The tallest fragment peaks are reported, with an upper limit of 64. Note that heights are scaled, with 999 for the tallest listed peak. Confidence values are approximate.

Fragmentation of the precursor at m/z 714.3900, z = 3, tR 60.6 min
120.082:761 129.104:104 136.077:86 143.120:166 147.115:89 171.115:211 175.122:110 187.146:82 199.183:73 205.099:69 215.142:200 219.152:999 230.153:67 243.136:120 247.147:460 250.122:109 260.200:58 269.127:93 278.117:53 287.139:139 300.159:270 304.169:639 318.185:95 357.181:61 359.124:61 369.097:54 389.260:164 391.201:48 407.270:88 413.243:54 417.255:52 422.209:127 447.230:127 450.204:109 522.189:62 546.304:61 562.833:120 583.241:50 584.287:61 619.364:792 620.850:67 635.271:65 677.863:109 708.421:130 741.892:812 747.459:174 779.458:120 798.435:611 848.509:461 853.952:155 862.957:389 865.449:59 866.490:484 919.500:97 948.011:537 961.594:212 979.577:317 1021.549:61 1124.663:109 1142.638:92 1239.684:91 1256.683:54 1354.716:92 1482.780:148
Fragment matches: y1 = 175.122; y5 = 619.364; y6 = 747.459; y7 = 848.509; y8 = 961.594; y9 = 1124.663; y9^2+ = 562.833; y10 = 1239.684; y11 = 1354.716; y11^2+ = 677.863; y13 = 1482.780; y13^2+ = 741.892; y14^2+ = 798.435; y15^2+ = 862.957; y16^2+ = 919.500; y17^2+ = 948.011; y18^2+ = 1021.549; b2 = 247.147; b3 = 304.169; b4 = 417.255; b5 = 546.304; y15-H2O^2+ = 853.952; a2 = 219.152; a4 = 389.260; int(GL-CO) = 143.120; int(GL) = 171.115; int(IT-CO) = 187.146; int(FG) = 205.099; int(IT) = 215.142; int(TK) = 230.153; int(LE) = 243.136; int(GLE) = 300.159; int(FGL) = 318.185; int(LGAD) = 357.181; int(GADD) = 359.124; int(GLEL) = 413.243; int(FGLE) = 447.230; Imm-F = 120.082; Imm-Y = 136.077
Peptide candidates:
* VFGLELGADDYITKPFSLR (99%)
Modified residues: none
Formula: C100H153N23O29
Theoretical neutral mass: 2140.1205 Da
Error: +12.9 ppm
Intensity explained: 79%
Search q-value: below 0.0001
Probable second peptide in the scan: ATNYLSAGMIFLK [z=2] - y1 = 147.115; y2 = 260.200; b3 = 287.139; y3 = 407.270; b4 = 450.204; y6 = 708.421; y7 = 779.458; y8 = 866.490; y9 = 979.577; y10 = 1142.638; y11 = 1256.683

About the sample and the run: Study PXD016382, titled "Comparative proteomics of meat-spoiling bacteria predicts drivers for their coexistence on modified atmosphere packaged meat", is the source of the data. Recorded for this sample: material: bacterial cells; medium: meat simulation medium; time: exponential growth phase. Cleaved with trypsin. Data were collected with HCD fragmentation on Q Exactive HF-X.